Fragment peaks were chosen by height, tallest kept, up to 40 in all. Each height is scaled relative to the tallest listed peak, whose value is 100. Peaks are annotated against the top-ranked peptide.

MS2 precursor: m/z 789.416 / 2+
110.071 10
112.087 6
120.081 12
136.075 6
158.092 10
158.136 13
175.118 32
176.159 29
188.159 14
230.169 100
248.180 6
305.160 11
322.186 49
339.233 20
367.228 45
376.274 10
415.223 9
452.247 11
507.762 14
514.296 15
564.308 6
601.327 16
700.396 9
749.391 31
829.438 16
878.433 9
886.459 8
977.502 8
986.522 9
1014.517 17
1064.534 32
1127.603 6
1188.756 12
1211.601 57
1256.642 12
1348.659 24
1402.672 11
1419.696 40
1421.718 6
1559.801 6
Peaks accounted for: {"imm(H)": 110.071, "imm(R-NH3)": 112.087, "imm(F)": 120.081, "y1-NH3": 158.092, "y1": 175.118, "intact tag": 230.169, "y2-NH3": 305.160, "y2": 322.186, "a1": 339.233, "b1": 367.228, "b5 2+": 415.223, "b7 2+": 507.762, "b2": 514.296, "y4": 564.308, "b3": 601.327, "b4": 700.396, "y6": 749.391, "b5": 829.438, "y7": 878.433, "b6": 886.459, "y8": 977.502, "a7": 986.522, "b7": 1014.517, "y9": 1064.534, "b8": 1127.603, "y10": 1211.601, "b9": 1256.642}
Rank 1: [+229.1629]-HFSVEGQLEFR [99%]
PTMs: a TMT 6/10/11-plex tag on the N-terminus | Formula: C69[13C]4H109N18[15N]O20 | Theoretical neutral mass: 1576.8201 Da | Explained intensity: 75% | Cleavages seen: 10 of 10 | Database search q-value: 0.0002 | Order not shown by the fragments: none

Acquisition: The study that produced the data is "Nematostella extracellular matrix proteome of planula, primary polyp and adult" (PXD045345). In terms of species, the sample is from Nematostella vectensis. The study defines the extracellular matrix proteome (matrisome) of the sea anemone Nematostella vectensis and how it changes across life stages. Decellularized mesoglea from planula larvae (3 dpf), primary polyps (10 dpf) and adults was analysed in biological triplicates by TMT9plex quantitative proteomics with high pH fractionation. The sample: material: decellularized mesoglea (extracellular matrix). The digesting enzyme was trypsin. These spectra were measured on Q Exactive.